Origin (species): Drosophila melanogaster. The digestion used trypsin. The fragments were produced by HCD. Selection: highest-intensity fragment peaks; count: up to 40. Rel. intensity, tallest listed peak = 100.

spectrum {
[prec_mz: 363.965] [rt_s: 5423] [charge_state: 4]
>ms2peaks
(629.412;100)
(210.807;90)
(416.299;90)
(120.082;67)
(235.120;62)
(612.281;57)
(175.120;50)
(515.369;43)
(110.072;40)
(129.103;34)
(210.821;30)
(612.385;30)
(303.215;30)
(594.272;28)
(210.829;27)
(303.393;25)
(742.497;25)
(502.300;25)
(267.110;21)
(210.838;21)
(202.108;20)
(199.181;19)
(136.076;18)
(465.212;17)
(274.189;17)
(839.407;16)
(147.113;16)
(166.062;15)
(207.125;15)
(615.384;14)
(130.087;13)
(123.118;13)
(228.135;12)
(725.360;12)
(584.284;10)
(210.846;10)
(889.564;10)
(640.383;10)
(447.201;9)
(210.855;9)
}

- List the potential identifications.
  1. VPHETFINVLKR, confident

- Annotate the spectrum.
  110.072 is immonium H | 120.082 is immonium F | 175.120 is y1 | 207.125 is PH-CO internal | 228.135 is IN internal | 235.120 is PH internal | 267.110 is HE internal | 303.215 is y2 | 416.299 is y3 | 465.212 is PHET internal | 515.369 is y4 | 612.281 is PHETF internal | 612.385 is y5-NH3 | 629.412 is y5 | 725.360 is PHETFI internal | 742.497 is y6 | 889.564 is y7

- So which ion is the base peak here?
  Ion: y5. m/z: 629.412. Corresponds to the last 5 residues (NVLKR), charge 1+.

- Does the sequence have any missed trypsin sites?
  Missed sites: 1, after K11.